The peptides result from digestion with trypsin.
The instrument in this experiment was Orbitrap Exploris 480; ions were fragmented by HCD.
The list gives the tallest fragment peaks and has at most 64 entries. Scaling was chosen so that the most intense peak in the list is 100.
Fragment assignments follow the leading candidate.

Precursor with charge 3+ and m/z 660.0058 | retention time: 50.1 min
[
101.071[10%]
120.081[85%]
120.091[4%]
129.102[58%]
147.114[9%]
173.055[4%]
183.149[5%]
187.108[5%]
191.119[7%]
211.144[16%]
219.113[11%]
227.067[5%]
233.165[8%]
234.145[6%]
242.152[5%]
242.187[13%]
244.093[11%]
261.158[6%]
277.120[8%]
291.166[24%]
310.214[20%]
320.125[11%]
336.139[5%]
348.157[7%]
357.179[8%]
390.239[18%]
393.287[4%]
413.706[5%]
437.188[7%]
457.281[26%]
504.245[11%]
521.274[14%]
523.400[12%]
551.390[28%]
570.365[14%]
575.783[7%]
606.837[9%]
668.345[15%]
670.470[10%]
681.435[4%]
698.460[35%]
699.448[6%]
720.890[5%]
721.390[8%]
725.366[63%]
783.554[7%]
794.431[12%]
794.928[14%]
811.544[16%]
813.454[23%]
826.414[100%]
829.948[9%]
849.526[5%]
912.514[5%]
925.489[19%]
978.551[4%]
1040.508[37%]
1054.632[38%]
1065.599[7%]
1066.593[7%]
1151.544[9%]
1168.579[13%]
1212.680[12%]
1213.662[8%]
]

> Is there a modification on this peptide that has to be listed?
No.

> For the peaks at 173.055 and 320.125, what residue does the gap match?
The peaks are 147.070 apart, matching phenylalanine (F) with residue mass 147.068.

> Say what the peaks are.
120.081 = Imm-F, 129.102 = y1-H2O, 147.114 = y1, 173.055 = b2, 320.125 = b3, 606.837 = y10²⁺, 720.890 = y12²⁺, 794.431 = y13²⁺, 794.928 = y13²⁺ isotope, 829.948 = y14²⁺, 849.526 = y7, 978.551 = y8, 1065.599 = y9, 1066.593 = y9 isotope, 1212.680 = y10

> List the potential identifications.
GDFAFEVFSELNKYAIK - 99%
Likely also present: KIPLVFLQDVTGFMVGSK [z=3] - 234.145 = y2, 242.187 = b2, 291.166 = y3, 390.239 = y4, 521.274 = y5, 551.390 = b5, 668.345 = y6, 698.460 = b6, 725.366 = y7, 811.544 = b7, 826.414 = y8, 925.489 = y9, 1040.508 = y10, 1054.632 = b9, 1168.579 = y11